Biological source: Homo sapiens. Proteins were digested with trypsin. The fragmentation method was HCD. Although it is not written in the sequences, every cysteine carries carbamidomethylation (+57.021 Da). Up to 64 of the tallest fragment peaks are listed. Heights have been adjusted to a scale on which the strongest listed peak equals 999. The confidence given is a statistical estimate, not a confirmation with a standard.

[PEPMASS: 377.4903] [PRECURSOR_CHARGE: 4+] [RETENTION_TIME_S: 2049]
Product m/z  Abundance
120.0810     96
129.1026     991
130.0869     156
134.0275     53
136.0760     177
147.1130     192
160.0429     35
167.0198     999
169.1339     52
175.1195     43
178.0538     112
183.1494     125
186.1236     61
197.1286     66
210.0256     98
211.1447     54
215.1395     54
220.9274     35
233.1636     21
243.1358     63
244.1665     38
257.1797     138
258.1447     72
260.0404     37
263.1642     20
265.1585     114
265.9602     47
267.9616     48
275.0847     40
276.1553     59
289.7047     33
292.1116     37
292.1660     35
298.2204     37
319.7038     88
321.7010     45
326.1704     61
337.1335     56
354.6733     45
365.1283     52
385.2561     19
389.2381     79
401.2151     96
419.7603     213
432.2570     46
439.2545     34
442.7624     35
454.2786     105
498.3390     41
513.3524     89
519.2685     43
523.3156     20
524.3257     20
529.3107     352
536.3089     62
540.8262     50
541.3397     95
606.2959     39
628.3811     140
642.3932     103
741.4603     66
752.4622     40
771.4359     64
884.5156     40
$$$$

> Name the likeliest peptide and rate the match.
IKGKPVLELPERK
Confidence: 0.98

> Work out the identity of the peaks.
y1-H2O 129.1026, y4 529.3107, y1 147.1130, y1-NH3 130.0869, y4 2+ 265.1585, b12 3+ 454.2786, y5 642.3932, y6 771.4359, y9 2+ 540.8262, y3 432.2570, y5 2+ 321.7010, y7 884.5156, y7 2+ 442.7624, internal PVLE 439.2545

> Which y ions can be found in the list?
y1, y3, y4, y5, y6, y7 and y9.

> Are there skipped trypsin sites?
The count is 2, after K2 and R12.